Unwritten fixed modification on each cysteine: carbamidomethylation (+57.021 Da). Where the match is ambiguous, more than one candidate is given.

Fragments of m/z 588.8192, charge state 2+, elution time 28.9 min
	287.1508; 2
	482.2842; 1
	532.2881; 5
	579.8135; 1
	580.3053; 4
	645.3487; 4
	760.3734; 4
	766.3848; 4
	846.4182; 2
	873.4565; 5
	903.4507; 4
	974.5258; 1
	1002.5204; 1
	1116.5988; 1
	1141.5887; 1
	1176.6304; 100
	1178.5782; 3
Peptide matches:
#1 FRIDYAHVR	almost certain
PTMs: none | Chemical formula: C54H81N17O13 | Mass error: +3.3 ppm | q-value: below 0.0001 | Residues whose order the peaks leave open: F1-R2
Assignments:
482.2842	y(4)
645.3487	y(5)
760.3734	y(6)
873.4565	y(7)
532.2881	b(4)
766.3848	b(6)
903.4507	b(7)
1002.5204	b(8)
287.1508	b(2)-NH3
974.5258	a(8)
579.8135	precursor-H2O^2+
580.3053	precursor-NH3^2+
1176.6304	precursor

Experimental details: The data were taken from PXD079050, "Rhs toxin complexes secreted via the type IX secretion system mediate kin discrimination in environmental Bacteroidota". The sample analysed here came from Chryseobacterium nematophagum. Experimental condition: material: culture supernatant (secreted proteins); time: overnight culture; extract: TCA precipitation. Digestion was done with trypsin. Analysis was carried out on timsTOF HT.